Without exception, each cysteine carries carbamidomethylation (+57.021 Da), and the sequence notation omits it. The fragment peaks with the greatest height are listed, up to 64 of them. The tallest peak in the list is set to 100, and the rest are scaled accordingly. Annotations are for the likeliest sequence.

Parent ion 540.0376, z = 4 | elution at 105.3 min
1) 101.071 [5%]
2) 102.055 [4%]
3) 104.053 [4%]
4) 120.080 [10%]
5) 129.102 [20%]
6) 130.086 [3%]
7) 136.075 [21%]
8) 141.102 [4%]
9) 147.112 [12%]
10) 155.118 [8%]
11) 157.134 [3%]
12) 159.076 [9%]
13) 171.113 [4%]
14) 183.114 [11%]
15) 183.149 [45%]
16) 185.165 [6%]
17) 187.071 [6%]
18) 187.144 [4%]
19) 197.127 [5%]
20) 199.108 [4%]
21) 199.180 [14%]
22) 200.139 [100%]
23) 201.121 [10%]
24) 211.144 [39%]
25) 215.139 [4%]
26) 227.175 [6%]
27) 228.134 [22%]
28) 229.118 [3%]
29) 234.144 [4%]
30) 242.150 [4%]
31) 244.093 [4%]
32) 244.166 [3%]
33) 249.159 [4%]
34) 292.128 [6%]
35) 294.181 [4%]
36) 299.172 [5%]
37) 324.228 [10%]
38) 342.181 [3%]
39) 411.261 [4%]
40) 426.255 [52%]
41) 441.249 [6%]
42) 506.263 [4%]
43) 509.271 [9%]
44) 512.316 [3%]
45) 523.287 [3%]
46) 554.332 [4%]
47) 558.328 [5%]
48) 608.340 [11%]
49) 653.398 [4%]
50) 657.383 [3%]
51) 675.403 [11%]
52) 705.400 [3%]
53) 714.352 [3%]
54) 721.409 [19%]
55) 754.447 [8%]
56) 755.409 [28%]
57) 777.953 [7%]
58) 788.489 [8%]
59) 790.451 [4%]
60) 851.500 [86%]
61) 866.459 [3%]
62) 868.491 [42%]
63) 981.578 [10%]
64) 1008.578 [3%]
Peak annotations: y1 at 147.112, y11++ at 657.383, y13++ at 721.409, y14++ at 777.953, b2 at 187.071, b3 at 244.093, y1-H2O at 129.102, y1-NH3 at 130.086, a2 at 159.076, imm. E at 102.055, imm. M at 104.053, imm. F at 120.080
Candidates, best first:
#1 DAGMDILGAAFRPIPDELKK - strong, 90%
PTMs: none | Molecular formula: C96H157N25O29S | Mass error: -4.0 ppm | Explained intensity: 13% | Bonds covered: 6 of 19 | Order taken from the database: D1-A2, M4-I6, G8-A9, A10-K19
Likely also present: NIPTVLFFK/2 at m/z 539.82, with b2 at 228.134, y2 at 294.181, y3 at 441.249, y4 at 554.332, y5 at 653.398, y6 at 754.447, y7 at 851.500

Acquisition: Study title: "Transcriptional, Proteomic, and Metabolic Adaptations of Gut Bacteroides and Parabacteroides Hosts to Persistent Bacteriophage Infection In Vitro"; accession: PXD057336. Peptides were produced with trypsin as the protease. Data were collected with HCD fragmentation on Orbitrap Exploris 480.